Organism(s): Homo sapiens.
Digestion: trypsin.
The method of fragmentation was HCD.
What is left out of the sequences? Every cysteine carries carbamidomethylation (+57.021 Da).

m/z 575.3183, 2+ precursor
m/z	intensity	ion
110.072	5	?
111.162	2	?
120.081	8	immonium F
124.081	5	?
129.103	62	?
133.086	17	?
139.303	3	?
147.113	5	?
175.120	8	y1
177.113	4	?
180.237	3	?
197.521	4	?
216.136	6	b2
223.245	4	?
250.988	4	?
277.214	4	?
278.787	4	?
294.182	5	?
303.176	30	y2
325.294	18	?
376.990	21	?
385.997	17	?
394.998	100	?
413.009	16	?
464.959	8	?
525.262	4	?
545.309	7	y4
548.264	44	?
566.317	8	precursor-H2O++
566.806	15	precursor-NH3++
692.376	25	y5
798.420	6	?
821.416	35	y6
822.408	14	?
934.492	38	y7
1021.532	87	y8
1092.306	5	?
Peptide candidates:
1) KSIEFLEQR (confidence 99%)
Modifications: none; Theoretical neutral mass: 1148.6190 Da; Matched intensity: 41%; Backbone bonds with an ion: 7 of 8; Source protein: Telomerase-binding protein EST1A (SMG6, Q86US8); Neutral mass: 1148.622 Da; Residues the ladder does not order: L6-E7